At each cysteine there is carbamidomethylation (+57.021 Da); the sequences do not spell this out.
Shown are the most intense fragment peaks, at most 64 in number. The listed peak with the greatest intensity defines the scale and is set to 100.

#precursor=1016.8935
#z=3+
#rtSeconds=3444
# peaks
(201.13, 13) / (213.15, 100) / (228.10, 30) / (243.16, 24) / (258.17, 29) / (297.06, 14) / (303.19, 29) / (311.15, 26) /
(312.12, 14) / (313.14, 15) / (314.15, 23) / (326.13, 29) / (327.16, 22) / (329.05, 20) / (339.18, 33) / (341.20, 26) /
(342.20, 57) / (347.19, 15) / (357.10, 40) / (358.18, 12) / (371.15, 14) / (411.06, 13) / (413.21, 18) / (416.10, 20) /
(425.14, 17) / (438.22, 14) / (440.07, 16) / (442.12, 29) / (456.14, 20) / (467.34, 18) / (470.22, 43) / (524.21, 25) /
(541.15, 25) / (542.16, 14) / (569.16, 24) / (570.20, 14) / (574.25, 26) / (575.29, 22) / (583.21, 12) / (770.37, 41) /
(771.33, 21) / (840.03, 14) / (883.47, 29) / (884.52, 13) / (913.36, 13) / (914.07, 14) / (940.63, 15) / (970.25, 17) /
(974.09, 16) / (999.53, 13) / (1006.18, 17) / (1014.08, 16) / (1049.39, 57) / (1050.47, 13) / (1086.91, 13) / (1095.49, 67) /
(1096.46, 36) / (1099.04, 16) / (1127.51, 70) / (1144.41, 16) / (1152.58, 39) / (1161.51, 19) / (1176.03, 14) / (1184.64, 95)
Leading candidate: VLEAGVLNGVSAIFGM(ox)HNKPDLPVGTIGVK
Assignment confidence: 99%
Elemental formula: C137H226N36O40S; Theoretical neutral mass: 3047.6478 Da; Share of listed intensity explained: 46%; Backbone bonds with an ion: 16 of 29; Species: Bacillus subtilis; Measured neutral mass: 3047.659 Da; Residues whose order the peaks leave open: V1-L2, L7-N8, S11-A12, I13-F14, G15-K19, P20-D21, P23-V24, G25-T26, G28-K30
Annotation: b2 213.15, y22^2+ 1127.51, y11 1095.49, b3 342.20, y20^2+ 1049.39, b5 470.22, y8 770.37, y11 M+1 1096.46, y2-H2O 228.10, y9 883.47, y3 303.19, y6 574.25, b6 569.16, a3 314.15, y8 M+1 771.33, y4 416.10, b4 413.21, y18^2+ 970.25, y21^2+ 1099.04, y16^2+ 840.03, y9 M+1 884.52, y17^2+ or b18^2+ 913.36

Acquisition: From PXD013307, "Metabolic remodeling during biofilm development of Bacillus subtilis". The sample derives from Bacillus subtilis subsp. subtilis NCIB 3610 = ATCC 6051 = DSM 10. Experimental condition: strain: NCIB 3610; material: pellicle biofilm cells; time: 28 h. Peptides were generated by digestion with trypsin. Precursor fragmentation: HCD. The fragment scans are low resolution (about ±0.5 m/z).